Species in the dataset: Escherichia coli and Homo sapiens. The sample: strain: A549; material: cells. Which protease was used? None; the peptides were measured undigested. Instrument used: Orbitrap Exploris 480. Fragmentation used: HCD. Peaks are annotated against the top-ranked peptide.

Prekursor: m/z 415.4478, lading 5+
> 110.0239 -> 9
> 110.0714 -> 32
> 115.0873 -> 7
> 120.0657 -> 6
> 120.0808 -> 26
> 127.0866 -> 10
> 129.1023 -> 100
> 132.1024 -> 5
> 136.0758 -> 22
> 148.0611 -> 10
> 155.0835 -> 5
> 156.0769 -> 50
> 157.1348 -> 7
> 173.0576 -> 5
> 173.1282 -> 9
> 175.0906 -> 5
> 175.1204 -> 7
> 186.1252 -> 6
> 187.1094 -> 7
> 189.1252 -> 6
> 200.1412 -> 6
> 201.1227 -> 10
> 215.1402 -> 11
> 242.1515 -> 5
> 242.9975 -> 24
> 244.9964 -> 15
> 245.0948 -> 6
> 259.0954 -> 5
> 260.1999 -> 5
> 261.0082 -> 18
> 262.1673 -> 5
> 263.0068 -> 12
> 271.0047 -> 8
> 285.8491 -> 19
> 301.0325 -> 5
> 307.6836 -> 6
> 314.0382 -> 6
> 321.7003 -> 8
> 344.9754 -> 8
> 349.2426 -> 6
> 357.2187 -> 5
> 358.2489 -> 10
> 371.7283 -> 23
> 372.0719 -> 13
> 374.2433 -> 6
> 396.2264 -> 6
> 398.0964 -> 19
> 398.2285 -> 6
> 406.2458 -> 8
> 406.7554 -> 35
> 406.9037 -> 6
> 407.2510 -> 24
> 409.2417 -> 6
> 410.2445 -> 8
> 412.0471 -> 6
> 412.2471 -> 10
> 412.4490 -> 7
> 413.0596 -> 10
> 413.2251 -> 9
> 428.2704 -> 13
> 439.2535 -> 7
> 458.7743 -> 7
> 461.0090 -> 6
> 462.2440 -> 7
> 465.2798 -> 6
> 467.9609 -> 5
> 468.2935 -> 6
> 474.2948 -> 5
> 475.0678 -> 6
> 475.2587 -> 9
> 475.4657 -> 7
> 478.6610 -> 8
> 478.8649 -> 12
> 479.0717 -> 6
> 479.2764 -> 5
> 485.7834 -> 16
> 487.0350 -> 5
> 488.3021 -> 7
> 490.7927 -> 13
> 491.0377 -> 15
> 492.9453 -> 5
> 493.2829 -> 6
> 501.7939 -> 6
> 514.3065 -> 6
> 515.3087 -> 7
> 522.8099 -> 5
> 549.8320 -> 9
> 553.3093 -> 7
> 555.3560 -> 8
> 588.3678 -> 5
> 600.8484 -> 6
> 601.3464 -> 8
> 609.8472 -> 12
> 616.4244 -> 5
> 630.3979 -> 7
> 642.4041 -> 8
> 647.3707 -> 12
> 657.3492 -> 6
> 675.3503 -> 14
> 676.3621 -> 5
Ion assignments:
110.07: H immonium
120.08: F immonium
175.12: y1
285.85: y6^3
307.68: y4^2
371.73: y5^2
406.90: b10^3
410.24: b6^2
412.05: precursor-NH3^5
412.25: precursor-NH3^5+i
412.45: precursor-NH3^5+2i
428.27: y3
479.28: b8-H2O^2
485.78: y7^2
549.83: y8^2
600.85: b10-H2O^2
601.35: b14^3
609.85: b10^2
Interpretation: LKRHFHGVKDIKWRPR
How sure: 99%
Modifications: none
Monoisotopic mass: 2072.2020 Da
Mass error: +0.3 ppm
Taxon: Homo sapiens
Measured neutral mass: 2072.203 Da